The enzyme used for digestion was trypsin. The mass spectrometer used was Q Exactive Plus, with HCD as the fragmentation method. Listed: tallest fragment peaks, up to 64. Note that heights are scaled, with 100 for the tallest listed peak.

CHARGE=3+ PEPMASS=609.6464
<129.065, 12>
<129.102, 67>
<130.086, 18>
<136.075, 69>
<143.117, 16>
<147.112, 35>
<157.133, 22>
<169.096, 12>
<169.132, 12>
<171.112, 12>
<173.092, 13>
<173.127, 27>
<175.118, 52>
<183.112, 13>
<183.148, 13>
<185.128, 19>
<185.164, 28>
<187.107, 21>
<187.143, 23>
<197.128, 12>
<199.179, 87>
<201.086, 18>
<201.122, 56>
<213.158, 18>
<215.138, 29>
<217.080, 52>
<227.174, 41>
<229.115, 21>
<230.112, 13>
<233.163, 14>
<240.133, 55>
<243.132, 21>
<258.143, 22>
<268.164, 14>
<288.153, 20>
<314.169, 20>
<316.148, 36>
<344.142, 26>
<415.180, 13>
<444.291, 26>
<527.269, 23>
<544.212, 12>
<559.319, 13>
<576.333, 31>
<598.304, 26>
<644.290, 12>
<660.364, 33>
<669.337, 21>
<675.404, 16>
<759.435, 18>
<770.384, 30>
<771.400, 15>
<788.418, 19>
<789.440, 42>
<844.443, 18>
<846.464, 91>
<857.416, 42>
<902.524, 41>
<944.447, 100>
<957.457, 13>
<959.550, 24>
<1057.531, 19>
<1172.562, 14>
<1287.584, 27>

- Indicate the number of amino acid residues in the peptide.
  It contains 17 residues.

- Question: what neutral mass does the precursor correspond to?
  1825.917 Da, obtained as 3 × (m/z − 1.00728).

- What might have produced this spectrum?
  ILEAIDDISSTAASHQR
P(correct): 0.99

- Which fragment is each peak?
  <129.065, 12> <?>
<129.102, 67> <?>
<130.086, 18> <?>
<136.075, 69> <?>
<143.117, 16> <?>
<147.112, 35> <?>
<157.133, 22> <?>
<169.096, 12> <?>
<169.132, 12> <?>
<171.112, 12> <?>
<173.092, 13> <?>
<173.127, 27> <?>
<175.118, 52> <y1>
<183.112, 13> <?>
<183.148, 13> <?>
<185.128, 19> <?>
<185.164, 28> <?>
<187.107, 21> <?>
<187.143, 23> <?>
<197.128, 12> <?>
<199.179, 87> <a2>
<201.086, 18> <?>
<201.122, 56> <?>
<213.158, 18> <?>
<215.138, 29> <?>
<217.080, 52> <?>
<227.174, 41> <b2>
<229.115, 21> <?>
<230.112, 13> <int AAS>
<233.163, 14> <?>
<240.133, 55> <?>
<243.132, 21> <?>
<258.143, 22> <?>
<268.164, 14> <?>
<288.153, 20> <int ISS>
<314.169, 20> <int LEA>
<316.148, 36> <int DIS>
<344.142, 26> <int IDD>
<415.180, 13> <int AIDD>
<444.291, 26> <?>
<527.269, 23> <y4>
<544.212, 12> <?>
<559.319, 13> <?>
<576.333, 31> <?>
<598.304, 26> <y5>
<644.290, 12> <y12^2>
<660.364, 33> <?>
<669.337, 21> <y6>
<675.404, 16> <?>
<759.435, 18> <?>
<770.384, 30> <b7>
<771.400, 15> <?>
<788.418, 19> <?>
<789.440, 42> <?>
<844.443, 18> <?>
<846.464, 91> <?>
<857.416, 42> <y8>
<902.524, 41> <?>
<944.447, 100> <y9>
<957.457, 13> <?>
<959.550, 24> <?>
<1057.531, 19> <b10>
<1172.562, 14> <y11>
<1287.584, 27> <y12>

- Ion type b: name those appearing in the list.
  b2, b7 and b10.

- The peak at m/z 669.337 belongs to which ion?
  Peak at m/z 669.337, assigned y6: the last 6 residues (AASHQR), charge 1+.

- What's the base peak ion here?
  m/z 944.447 is identified as y9, representing the last 9 residues (SSTAASHQR), charge 1+.